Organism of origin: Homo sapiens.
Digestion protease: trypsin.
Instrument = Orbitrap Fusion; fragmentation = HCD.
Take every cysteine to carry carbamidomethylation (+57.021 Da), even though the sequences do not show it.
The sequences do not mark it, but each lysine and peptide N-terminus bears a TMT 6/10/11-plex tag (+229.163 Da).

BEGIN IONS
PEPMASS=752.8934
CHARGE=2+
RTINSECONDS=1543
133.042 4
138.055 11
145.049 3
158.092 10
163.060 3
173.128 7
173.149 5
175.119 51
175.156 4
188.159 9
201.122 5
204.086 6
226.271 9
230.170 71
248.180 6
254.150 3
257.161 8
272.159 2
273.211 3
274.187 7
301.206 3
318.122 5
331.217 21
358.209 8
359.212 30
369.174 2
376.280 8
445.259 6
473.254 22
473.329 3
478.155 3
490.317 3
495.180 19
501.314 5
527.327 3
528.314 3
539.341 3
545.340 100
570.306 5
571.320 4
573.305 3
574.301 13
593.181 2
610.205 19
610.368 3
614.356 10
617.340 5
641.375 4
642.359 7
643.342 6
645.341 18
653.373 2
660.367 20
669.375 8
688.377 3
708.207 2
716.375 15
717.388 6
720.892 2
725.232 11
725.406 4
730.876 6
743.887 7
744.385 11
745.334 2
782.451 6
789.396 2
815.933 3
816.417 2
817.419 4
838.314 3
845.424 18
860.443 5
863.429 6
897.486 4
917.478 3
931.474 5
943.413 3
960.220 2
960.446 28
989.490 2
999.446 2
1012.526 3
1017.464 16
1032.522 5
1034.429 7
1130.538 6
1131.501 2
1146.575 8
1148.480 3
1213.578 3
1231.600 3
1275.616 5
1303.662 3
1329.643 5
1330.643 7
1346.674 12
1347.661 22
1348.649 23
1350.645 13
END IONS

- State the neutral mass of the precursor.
  Result 1503.772 Da; calc: (m/z − 1.00728) × 2.

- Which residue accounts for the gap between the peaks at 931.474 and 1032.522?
  The residue matching the gap of 101.048 is threonine (T), residue mass 101.048.

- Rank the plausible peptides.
  ENTAAEN[Deamidated]GLTVR [almost certain]

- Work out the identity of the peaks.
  {"y(1)-NH3": 158.092, "int TV-CO": 173.128, "y(1)": 175.119, "int TV": 201.122, "intact tag": 230.170, "int GLT-H2O": 254.150, "y(2)-NH3": 257.161, "int GLT": 272.159, "y(2)": 274.187, "a(1)": 331.217, "y(3)-NH3": 358.209, "b(1)": 359.212, "a(2)": 445.259, "b(2)": 473.254, "y(5)-H2O": 527.327, "y(5)-NH3": 528.314, "y(5)": 545.340, "b(3)": 574.301, "a(4)": 617.340, "y(6)-H2O": 642.359, "y(6)-NH3": 643.342, "b(4)": 645.341, "y(6)": 660.367, "a(5)": 688.377, "b(5)": 716.375, "precursor-H2O 2+": 743.887, "precursor-NH3 2+": 744.385, "a(6)": 817.419, "b(6)": 845.424, "y(8)": 860.443, "y(9)": 931.474, "b(7)-NH3": 943.413, "b(7)": 960.446, "b(8)-H2O": 999.446, "b(8)": 1017.464, "y(10)": 1032.522, "b(9)": 1130.538, "y(11)": 1146.575, "b(10)-H2O": 1213.578, "b(10)": 1231.600}